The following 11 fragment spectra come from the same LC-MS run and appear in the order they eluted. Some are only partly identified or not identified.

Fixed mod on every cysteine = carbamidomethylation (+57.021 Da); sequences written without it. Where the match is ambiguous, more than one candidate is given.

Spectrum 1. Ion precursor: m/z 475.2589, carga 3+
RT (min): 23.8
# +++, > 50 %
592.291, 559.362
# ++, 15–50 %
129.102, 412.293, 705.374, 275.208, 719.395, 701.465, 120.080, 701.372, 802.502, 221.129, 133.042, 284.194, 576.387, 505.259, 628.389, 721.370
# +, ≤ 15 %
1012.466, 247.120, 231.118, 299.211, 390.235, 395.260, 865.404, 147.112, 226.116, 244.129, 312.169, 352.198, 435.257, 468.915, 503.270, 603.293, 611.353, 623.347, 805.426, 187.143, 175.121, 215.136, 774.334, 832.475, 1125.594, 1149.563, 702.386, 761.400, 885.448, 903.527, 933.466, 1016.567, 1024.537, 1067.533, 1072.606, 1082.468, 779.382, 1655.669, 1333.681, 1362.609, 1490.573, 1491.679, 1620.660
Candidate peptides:
#1 KAVLFCLSDDKK 99%
Residues whose order the peaks leave open: K1-V3
Identified fragments: 120.080 F immonium, 129.102 y1-H2O, 133.042 C(cam) immonium, 147.112 y1, 244.129 y4-H2O++, 275.208 y2, 299.211 b3, 390.235 y3, 395.260 b4-NH3, 412.293 b4, 505.259 y4, 559.362 b5, 592.291 y5, 701.372 b6-H2O, 705.374 y6, 719.395 b6, 832.475 b7, 865.404 y7, 1012.466 y8, 1149.563 b10

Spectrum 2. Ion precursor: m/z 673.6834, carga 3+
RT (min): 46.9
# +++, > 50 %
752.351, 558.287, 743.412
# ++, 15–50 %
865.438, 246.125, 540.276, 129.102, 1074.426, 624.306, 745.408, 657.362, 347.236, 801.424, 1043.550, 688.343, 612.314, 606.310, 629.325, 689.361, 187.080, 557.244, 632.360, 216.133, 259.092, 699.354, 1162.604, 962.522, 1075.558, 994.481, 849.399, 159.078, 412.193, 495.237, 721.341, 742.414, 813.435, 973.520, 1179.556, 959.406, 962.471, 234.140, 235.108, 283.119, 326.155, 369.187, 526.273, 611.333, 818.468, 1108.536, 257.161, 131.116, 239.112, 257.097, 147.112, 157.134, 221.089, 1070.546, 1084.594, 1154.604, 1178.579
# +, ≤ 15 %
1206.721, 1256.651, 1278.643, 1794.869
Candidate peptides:
#1 AIKNDSIVAGGGAIEM(+15.99)ELSK 90%
Residues whose order the peaks leave open: A1-I2, K3-S6, A9-A13, E15-L18
Identified fragments: 129.102 y1-H2O, 147.112 y1, 157.134 a2, 216.133 y2-H2O, 234.140 y2, 612.314 y18+++, 629.325 b6, 742.414 b7, 752.351 y6, 865.438 y7, 1154.604 b13, 1178.579 y12

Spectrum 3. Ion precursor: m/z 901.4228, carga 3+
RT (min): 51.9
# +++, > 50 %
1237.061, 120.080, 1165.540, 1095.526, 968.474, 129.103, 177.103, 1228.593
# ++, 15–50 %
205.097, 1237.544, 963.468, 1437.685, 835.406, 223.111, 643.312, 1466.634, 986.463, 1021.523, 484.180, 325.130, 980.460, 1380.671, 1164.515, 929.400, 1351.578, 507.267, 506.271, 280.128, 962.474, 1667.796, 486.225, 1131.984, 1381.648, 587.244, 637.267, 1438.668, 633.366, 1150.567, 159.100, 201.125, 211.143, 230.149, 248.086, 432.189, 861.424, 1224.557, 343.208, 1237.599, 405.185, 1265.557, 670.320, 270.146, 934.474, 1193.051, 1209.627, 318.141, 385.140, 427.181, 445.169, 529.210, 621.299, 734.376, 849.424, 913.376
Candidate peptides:
#1 TKPIWTRNPDDISNEEYGEFYK 60%
Identified fragments: 120.080 F immonium, 129.103 y1-H2O, 230.149 b2, 643.312 y5, 1131.984 y18++, 1209.627 b10, 1237.061 y20++, 1265.557 y10

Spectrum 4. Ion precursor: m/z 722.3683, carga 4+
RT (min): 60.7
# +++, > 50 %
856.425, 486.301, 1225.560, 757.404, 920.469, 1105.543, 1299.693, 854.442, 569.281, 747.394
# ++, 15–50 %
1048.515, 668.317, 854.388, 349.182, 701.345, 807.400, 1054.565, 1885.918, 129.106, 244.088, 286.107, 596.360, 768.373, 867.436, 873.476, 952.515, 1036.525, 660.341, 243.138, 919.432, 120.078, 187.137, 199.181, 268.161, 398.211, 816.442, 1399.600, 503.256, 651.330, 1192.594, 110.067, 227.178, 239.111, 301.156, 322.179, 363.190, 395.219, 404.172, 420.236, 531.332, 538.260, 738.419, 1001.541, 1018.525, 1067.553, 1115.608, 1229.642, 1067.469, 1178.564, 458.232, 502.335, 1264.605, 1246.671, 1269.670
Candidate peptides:
#1 TGPVASASGGAPSGGAPAPPPPGPPPPPMDLGK 60%
Identified fragments: 660.341 y6, 747.394 y15++, 757.404 y7, 854.442 y8, 856.425 b11, 1225.560 b16, 1299.693 y13

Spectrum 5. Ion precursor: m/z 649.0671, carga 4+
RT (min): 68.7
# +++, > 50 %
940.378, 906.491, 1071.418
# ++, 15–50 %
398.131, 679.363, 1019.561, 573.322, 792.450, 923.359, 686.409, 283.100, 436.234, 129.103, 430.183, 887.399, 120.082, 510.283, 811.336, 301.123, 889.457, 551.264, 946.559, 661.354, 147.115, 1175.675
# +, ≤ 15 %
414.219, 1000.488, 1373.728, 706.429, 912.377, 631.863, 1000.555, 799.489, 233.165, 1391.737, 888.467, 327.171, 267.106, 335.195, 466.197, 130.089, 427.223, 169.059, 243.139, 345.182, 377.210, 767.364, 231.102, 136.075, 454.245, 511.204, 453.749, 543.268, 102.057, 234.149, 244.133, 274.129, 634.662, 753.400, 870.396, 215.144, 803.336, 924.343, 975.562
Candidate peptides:
#1 EGNDLYHEMIESGVINLKDTTSK 99%
Residues whose order the peaks leave open: E1-Y6, H7-I10, G13-V14
Identified fragments: 129.103 y1-H2O, 136.075 Y immonium, 147.115 y1, 169.059 b2-H2O, 234.149 y2, 283.100 b3-H2O, 335.195 y3, 398.131 b4-H2O, 436.234 y4, 453.749 y8++, 510.283 y9++, 551.264 y5, 631.863 y12++, 634.662 y17+++, 661.354 y6-H2O, 679.363 y6, 792.450 y7, 811.336 b7-H2O, 888.467 y8-H2O, 889.457 y8-NH3, 906.491 y8, 940.378 b8-H2O, 1019.561 y9, 1071.418 b9-H2O, 1175.675 y11, 1373.728 y13-H2O, 1391.737 y13

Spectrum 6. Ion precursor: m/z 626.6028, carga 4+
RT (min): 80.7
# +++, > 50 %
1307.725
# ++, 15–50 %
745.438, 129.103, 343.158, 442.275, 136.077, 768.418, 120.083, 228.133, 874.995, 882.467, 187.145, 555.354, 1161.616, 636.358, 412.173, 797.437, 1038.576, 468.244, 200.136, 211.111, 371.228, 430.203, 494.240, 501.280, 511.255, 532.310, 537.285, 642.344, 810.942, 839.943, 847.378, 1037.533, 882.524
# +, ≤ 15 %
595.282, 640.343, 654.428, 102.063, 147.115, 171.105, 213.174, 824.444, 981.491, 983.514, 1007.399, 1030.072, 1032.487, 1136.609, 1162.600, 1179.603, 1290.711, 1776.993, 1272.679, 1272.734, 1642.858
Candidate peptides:
#1 ISGGLDVLAEKLPNLTHLNLSGNK 90%
Residues whose order the peaks leave open: G3-L5, D6-V7, A9-L12, P13-L15, H17-N23
Identified fragments: 129.103 y1-H2O, 147.115 y1, 228.133 internal-GGL, 343.158 internal-GGLD, 371.228 internal-EKL, 642.344 b7, 768.418 y22+++, 797.437 y23+++, 874.995 y16++, 882.467 y8, 983.514 y9, 1030.072 y19-NH3++, 1038.576 y19++, 1307.725 y12

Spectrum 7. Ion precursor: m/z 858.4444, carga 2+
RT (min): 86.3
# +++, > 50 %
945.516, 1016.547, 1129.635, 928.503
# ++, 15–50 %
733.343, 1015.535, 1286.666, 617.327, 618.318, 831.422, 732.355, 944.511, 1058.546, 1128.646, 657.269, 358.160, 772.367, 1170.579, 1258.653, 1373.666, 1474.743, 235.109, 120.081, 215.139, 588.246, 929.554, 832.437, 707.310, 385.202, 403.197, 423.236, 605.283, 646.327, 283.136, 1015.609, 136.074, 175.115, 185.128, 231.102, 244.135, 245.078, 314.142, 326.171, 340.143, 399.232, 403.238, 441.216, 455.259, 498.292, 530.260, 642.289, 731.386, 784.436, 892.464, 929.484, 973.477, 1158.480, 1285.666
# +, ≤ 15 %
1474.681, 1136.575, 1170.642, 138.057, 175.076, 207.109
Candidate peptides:
#1 ELTDELALVDVVEDR 90%
Residues whose order the peaks leave open: E1-E5, V11-R15
Identified fragments: 215.139 a2, 326.171 b3-H2O, 588.246 b5, 617.327 y5, 732.355 y6, 772.367 b7, 831.422 y7, 944.511 y8, 1015.535 y9, 1128.646 y10

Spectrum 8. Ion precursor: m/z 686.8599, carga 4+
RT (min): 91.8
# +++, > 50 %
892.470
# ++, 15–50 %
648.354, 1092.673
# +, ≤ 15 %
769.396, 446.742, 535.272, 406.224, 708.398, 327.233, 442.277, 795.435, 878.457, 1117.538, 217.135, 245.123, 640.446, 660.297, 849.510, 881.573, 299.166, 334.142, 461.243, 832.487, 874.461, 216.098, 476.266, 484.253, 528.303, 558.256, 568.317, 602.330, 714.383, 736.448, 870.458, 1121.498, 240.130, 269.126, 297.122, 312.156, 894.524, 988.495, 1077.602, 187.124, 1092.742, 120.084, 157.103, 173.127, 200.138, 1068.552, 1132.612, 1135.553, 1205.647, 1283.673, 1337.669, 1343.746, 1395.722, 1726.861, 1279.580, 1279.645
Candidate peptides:
#1 KVVDYTTAKEFADSLAIPFLETSAK 90%
Residues whose order the peaks leave open: K1-V3, D4-A8, K9-A16, T22-K25
Identified fragments: 200.138 y2-H2O, 327.233 b3, 406.224 y4, 446.742 y8++, 535.272 y5, 648.354 y6, 795.435 y7, 870.458 b16++, 874.461 y8-H2O, 878.457 b8, 892.470 y8

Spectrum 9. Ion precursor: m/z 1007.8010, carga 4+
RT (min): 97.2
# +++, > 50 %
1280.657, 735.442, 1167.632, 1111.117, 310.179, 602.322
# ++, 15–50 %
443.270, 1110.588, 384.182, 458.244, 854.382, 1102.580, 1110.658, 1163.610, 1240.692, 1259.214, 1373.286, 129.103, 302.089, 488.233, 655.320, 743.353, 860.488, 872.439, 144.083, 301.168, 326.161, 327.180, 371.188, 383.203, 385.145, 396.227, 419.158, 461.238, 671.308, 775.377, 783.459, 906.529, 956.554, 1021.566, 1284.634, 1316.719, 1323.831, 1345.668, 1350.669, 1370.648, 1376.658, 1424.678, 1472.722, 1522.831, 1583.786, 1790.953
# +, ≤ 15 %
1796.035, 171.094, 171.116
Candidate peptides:
#1 KEGNANGVTLLDALDAILPPSRPTDKPLRLPLQDVYK 60%
Identified fragments: 129.103 y1-H2O, 310.179 y2, 671.308 b7, 735.442 y12++, 1163.610 b23-NH3++, 1259.214 y22++, 1316.719 y23++, 1373.286 y24++, 1522.831 y27++, 1790.953 b18-H2O

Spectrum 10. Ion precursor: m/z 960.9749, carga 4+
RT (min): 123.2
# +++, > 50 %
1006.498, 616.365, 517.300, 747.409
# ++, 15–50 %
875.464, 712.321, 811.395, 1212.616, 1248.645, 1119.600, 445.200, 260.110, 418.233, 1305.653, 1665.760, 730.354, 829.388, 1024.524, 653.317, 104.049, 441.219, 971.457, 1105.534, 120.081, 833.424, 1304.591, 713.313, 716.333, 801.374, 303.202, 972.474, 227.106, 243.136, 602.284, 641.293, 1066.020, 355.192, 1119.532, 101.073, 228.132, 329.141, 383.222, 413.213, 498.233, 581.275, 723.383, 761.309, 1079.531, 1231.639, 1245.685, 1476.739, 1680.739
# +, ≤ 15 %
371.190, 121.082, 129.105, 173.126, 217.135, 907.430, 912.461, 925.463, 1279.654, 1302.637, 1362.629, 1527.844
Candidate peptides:
#1 GTGGVDTAAVGGVFDISNADRLGFSEVELMQMVVDGVK 90%
Residues whose order the peaks leave open: G1-D15, S17-G23, F24-S25, E26-V27, G36-K38
Identified fragments: 120.081 F immonium, 228.132 internal-AVG, 243.136 internal-EL, 303.202 y3, 371.190 internal-VVDG, 418.233 y4, 517.300 y5, 616.365 y6, 641.293 b8-H2O, 712.321 b9-H2O, 730.354 y13-NH3++, 747.409 y7, 811.395 b10-H2O, 875.464 y8, 972.474 b21-NH3++, 1006.498 y9, 1024.524 b13-H2O, 1066.020 b23++, 1119.600 y10, 1212.616 y22++, 1248.645 y11, 1304.591 b15, 1476.739 y13

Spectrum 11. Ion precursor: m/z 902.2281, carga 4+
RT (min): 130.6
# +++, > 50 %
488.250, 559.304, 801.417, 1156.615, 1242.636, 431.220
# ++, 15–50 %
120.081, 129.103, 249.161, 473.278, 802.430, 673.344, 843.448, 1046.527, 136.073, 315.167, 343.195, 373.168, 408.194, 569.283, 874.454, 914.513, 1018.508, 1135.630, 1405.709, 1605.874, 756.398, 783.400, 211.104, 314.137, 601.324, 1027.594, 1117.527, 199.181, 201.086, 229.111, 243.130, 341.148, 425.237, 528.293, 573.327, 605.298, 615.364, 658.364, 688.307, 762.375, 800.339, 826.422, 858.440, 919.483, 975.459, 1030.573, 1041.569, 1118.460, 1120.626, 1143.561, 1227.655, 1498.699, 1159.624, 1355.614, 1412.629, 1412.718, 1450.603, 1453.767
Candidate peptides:
#1 GNYAERVGAGAPVYLAAVLEYLTAEILELAGNAAR 90%
Residues whose order the peaks leave open: G1-G10, A11-P12, L15-T23, E28-L29, G31-R35
Identified fragments: 136.073 Y immonium, 473.278 internal-PVYL, 488.250 y5, 559.304 y6, 783.400 y8-H2O, 801.417 y8, 858.440 y16-H2O++, 914.513 y9, 975.459 b10, 1027.594 y10, 1143.561 b12, 1156.615 y11, 1227.655 y12, 1242.636 b13, 1405.709 b14

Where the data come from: The sample originates from Cyprinus carpio. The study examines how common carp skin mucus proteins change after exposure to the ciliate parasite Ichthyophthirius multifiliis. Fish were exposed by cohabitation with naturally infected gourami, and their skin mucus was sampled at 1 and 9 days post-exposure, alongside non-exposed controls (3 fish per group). Recorded for this sample: material: skin mucus; treatment: Ichthyophthirius multifiliis exposure by cohabitation; time: 1 day post-exposure; group: exposed 1 day. The peptides result from digestion with trypsin. Instrument = TripleTOF 5600.